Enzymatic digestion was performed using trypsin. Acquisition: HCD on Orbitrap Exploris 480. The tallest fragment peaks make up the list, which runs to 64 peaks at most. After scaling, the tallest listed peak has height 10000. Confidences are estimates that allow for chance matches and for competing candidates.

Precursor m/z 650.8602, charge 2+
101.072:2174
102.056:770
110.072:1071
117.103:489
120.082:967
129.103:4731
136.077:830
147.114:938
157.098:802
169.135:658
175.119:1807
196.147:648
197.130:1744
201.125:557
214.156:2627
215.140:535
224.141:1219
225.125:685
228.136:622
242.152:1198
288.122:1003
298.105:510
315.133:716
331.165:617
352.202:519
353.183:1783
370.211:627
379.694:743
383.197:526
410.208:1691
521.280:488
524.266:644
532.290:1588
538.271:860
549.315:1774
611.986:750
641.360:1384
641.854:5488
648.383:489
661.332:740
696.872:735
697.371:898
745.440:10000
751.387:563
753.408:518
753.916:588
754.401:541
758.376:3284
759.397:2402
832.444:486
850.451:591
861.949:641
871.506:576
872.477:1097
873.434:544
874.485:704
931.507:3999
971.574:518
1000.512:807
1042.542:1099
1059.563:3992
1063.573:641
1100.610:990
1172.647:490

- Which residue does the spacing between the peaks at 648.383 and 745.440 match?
  The residue matching the gap of 97.057 is proline (P), residue mass 97.053.

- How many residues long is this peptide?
  The peptide has 12 residues.

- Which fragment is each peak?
  a1 101.072
Imm-E 102.056
Imm-F 120.082
int VG-CO 129.103
int VG 157.098
int PV-CO 169.135
y1 175.119
int PV 197.130
a2 214.156
b2-H2O 224.141
b2-NH3 225.125
int VGA 228.136
b2 242.152
int QGE 315.133
b3-H2O 352.202
b3-NH3 353.183
b3 370.211
int GEPV 383.197
b4-NH3 410.208
y10-H2O²⁺ 521.280
y5-NH3 532.290
b5-H2O 538.271
y5 549.315
parent-H2O²⁺ 641.854
y6 648.383
y7 745.440
y8 874.485
y9 931.507
y10-NH3 1042.542
y10 1059.563
y11 1172.647

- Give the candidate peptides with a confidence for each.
  QLQGEPVGAFVR (99%)